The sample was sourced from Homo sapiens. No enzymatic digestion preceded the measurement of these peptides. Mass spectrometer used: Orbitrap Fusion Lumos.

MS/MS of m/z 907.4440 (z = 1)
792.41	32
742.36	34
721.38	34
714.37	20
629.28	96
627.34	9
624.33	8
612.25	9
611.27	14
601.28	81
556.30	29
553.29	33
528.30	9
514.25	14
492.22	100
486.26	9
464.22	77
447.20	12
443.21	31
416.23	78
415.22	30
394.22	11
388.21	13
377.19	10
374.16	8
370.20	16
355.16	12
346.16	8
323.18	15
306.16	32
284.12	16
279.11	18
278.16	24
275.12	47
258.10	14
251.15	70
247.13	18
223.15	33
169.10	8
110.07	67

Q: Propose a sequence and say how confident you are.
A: DAPAHHLF
Confidence: very strong

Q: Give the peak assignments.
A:
m/z 110.07: imm(H)
m/z 169.10: internal AP
m/z 223.15: internal HL-CO
m/z 247.13: internal HH-CO
m/z 251.15: internal HL
m/z 275.12: internal HH
m/z 284.12: b3
m/z 306.16: internal PAH
m/z 346.16: internal AHH
m/z 355.16: b4
m/z 377.19: internal APAH
m/z 388.21: internal HHL
m/z 416.23: y3
m/z 443.21: internal PAHH
m/z 464.22: a5
m/z 492.22: b5
m/z 553.29: y4
m/z 556.30: internal PAHHL
m/z 601.28: a6
m/z 611.27: b6-H2O
m/z 624.33: y5
m/z 629.28: b6
m/z 714.37: a7
m/z 721.38: y6
m/z 742.36: b7
m/z 792.41: y7

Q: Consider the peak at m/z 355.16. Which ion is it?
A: What appears at m/z 355.16 is b4, namely the first 4 residues (DAPA), charge 1+.

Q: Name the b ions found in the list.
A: b3, b4, b5, b6 and b7.

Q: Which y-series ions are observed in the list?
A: y3, y4, y5, y6 and y7.